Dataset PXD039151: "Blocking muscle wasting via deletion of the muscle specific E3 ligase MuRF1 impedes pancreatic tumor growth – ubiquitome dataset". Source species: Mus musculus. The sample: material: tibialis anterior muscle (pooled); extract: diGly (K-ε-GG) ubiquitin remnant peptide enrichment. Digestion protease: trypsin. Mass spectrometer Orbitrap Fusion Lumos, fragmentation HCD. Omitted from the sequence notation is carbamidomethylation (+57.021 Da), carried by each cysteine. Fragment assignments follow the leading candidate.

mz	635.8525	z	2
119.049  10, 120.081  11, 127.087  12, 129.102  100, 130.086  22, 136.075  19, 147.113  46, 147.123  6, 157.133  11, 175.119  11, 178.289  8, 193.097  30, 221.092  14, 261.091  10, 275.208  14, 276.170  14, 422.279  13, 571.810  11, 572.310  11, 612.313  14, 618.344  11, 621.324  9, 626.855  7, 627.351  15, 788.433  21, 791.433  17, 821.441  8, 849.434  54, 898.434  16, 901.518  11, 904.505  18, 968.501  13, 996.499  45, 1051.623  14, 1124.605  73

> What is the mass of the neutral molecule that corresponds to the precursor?
With 1.00728 as the proton mass, (m/z − 1.00728) × 2 = 1269.690 Da.

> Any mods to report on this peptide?
No, none.

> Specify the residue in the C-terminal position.
Lysine, written K.

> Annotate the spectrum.
mz,ion
147.113,y1
275.208,y2
422.279,y3
221.092,b2
621.324,b5
849.434,b7
996.499,b8
1124.605,b9
129.102,y1-H2O
130.086,y1-NH3
193.097,a2
821.441,a7
968.501,a8
626.855,precursor-H2O^2
627.351,precursor-NH3^2
276.170,int. FK
120.081,imm. F
136.075,imm. Y

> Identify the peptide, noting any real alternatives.
GYLMRVEFKK (0.98)

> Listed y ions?
y1, y2 and y3.

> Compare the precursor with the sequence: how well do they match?
Expected m/z 635.8525; deviation +0.1 ppm.

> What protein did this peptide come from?
Myosin-4 (Myh4, Q5SX39), residues 798 to 807 (shared; other genes: 1).

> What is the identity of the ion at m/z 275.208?
m/z 275.208 = y2; the last 2 residues (KK), charge 1+.